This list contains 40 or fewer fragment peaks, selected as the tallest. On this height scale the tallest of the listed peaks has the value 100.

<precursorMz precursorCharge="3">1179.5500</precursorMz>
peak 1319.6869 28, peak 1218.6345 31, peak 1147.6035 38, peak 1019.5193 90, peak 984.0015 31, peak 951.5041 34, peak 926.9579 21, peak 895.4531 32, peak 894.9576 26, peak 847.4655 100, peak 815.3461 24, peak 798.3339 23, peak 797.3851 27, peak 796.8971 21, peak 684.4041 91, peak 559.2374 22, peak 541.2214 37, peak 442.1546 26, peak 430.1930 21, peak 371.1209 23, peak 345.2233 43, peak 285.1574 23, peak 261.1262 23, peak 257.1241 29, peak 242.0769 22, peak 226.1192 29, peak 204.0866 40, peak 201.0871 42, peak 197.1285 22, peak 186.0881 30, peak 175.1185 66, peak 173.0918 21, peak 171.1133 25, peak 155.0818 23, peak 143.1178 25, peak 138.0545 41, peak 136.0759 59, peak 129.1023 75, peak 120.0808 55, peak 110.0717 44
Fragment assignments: [(175.1185, "y1"), (345.2233, "y3"), (684.4041, "y6"), (847.4655, "y7"), (1019.5193, "y9"), (1147.6035, "y10"), (1218.6345, "y11"), (1319.6869, "y12"), (796.8971, "y15^2+"), (257.1241, "int(ANA)"), (285.1574, "int(VAN)"), (136.0759, "imm Y")]
Top hit: [Acetyl]-AEGSDVANAVLDGADC[Carbamidomethyl]IMLSGETAKGDYPLEAVR, very likely, 90%
Monoisotopic mass: 3535.6447 Da; Bond coverage: 9 of 33; Protein match: Pyruvate kinase PKM (PKM, P14618); Location: 343-376; Protein's organism: Homo sapiens; Residues the ladder does not order: A1-L19, S20-E22, G26-D27, P29-E31, A32-V33

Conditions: The sample was prepared from Homo sapiens. Sample details: material: primary fibroblasts; treatment: interleukin 1-beta; extract: cytoplasmic fraction; method: Q Exactive, data-dependent, label-free. Digestion of the proteins employed trypsin. How were the ions fragmented? By HCD.